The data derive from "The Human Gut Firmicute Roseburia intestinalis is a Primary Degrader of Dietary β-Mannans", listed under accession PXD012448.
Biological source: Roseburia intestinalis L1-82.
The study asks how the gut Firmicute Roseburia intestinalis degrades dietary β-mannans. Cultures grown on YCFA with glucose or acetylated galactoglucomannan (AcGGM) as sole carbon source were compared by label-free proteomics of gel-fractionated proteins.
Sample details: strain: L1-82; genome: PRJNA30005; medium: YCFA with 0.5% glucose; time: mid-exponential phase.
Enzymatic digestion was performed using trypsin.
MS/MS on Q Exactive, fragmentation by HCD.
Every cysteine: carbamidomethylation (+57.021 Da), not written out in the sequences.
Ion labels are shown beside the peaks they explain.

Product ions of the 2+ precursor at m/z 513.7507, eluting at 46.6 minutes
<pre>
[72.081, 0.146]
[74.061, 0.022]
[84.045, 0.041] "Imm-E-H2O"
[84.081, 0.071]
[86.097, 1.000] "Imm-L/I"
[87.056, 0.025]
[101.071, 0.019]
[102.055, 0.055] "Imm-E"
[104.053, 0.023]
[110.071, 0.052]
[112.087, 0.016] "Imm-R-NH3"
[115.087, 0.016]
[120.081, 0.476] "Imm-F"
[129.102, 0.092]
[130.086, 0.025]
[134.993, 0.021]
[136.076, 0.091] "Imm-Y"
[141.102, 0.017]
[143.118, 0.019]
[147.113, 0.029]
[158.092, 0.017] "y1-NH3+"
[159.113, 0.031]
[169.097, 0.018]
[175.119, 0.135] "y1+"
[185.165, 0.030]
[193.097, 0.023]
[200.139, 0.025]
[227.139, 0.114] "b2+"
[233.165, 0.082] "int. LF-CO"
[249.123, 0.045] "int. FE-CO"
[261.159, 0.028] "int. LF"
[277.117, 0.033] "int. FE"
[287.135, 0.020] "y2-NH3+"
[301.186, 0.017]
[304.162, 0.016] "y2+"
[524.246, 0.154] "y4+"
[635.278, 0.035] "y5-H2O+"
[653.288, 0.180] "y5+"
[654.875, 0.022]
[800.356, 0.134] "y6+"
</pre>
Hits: {"[Acetyl]-ALFEGYER": "high"}
Modifications: acetylation on the N-terminus
Precursor error: +4.9 ppm
Bonds covered: 5 of 7
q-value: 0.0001
Protein: GGGtGRT protein (RIL182_01792, C7GFG3)
Location: 2-9
Organism: Roseburia intestinalis
Neutral mass: 1025.487 Da
Order taken from the database: A1-L2, G5-Y6